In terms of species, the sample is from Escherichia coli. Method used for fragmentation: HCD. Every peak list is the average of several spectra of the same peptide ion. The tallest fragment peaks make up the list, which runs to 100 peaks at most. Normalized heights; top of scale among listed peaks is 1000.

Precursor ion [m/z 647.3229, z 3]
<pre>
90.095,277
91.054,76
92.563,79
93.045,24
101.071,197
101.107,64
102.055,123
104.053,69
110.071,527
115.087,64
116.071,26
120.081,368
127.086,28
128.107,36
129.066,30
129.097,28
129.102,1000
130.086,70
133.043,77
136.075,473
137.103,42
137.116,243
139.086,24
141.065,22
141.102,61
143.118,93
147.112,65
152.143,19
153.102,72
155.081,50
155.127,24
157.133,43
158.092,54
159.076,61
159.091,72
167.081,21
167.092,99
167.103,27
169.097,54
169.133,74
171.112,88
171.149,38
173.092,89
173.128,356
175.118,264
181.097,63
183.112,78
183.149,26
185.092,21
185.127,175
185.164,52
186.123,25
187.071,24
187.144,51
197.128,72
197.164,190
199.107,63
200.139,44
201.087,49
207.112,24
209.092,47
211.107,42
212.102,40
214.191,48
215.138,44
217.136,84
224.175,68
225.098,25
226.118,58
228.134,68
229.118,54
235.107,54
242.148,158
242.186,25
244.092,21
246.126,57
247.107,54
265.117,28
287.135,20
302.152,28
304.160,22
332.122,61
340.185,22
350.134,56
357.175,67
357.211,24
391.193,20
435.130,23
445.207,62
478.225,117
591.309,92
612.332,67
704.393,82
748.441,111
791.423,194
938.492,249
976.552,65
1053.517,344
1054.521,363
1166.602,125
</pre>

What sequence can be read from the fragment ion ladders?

The 3+ precursor at m/z 647.3229 corresponds to a neutral mass of 1938.947 Da.

With water plus a proton (19.018) as the starting point, the y ladder from the C-terminus reads:
y1 175.118: +156.100 = R
y2 304.160: +129.042 = E
y3 391.193: +87.033 = S
y4 478.225: +87.032 = S
y5 591.309: +113.084 = L/I
y6 704.393: +113.084 = L/I
y7 791.423: +87.030 = S
y8 938.492: +147.069 = F
y9 1053.517: +115.025 = D
y10 1166.602: +113.085 = L/I
What is left from the last y ion to MH+: 773.35 = a gap, not read here

Combined: (773.35 Da)LDFSLLSSER. These steps give only the mass of each gap. Leu and Ile weigh the same, so both are written L.

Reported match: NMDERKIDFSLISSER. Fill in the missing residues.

NMDERK accounts for the 773.35 gap (calc. 773.349).
Whole peptide: calculated 1938.947 Da, measured 1938.947.

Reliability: 0.99
Annotated peaks: 175.118 (y1) | 304.160 (y2) | 391.193 (y3) | 478.225 (y4) | 591.309 (y5) | 704.393 (y6) | 791.423 (y7) | 938.492 (y8) | 1053.517 (y9) | 1166.602 (y10) | 158.092 (y1-NH3) | 287.135 (y2-NH3) | 332.122 (internal DFS-H2O) | 350.134 (internal DFS) | 357.211 (internal KID) | 101.107 (immonium K) | 102.055 (immonium E) | 104.053 (immonium M) | 120.081 (immonium F) | 1054.521 (y9 iso1)